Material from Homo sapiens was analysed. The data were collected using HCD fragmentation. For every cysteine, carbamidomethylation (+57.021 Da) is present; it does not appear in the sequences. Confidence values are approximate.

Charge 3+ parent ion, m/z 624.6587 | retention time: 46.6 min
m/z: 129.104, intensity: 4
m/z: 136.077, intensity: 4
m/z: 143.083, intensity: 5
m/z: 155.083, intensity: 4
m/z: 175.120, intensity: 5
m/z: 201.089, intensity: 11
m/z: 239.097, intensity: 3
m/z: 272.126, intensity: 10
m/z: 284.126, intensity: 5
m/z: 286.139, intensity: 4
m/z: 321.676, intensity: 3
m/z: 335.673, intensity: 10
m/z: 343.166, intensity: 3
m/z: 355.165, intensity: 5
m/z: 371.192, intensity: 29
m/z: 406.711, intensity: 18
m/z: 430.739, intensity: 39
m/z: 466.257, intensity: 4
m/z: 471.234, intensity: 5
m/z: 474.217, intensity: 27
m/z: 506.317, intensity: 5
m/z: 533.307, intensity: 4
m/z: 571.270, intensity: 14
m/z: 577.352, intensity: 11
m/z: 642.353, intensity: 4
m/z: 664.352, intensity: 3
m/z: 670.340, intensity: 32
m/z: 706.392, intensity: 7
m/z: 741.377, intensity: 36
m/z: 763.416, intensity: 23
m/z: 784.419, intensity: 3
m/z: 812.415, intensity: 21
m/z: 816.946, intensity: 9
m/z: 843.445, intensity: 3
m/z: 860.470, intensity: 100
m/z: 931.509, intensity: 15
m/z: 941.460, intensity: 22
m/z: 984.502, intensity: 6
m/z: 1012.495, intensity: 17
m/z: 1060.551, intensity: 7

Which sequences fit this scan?
RAMDPVAAEAPGEAFLAR
Certainty: 99%
Also possible: none

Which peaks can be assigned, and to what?
860.470 (y8); 430.739 (y8++); 741.377 (b7); 670.340 (b6); 371.192 (b7++); 474.217 (b4); 763.416 (y7); 941.460 (b9); 812.415 (b8); 406.711 (b8++); 1012.495 (b10); 931.509 (y9); 571.270 (b5); 201.089 (int(AE)); 577.352 (y5); 335.673 (b6++); 272.126 (int(AAE)); 706.392 (y6); 1060.551 (y10); 984.502 (a10); 506.317 (y4); 143.083 (int(AA)); 175.120 (y1); 284.126 (int(PGE)); 471.234 (b9++); 355.165 (int(EAPG)); 466.257 (y9++); 286.139 (b5++); 642.353 (y13-H2O++); 155.083 (int(PG)); 784.419 (a8); 343.166 (int(AAEA)); 843.445 (y8-NH3)

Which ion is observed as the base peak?
m/z 860.470 is y8: the last 8 residues (PGEAFLAR), charge 1+.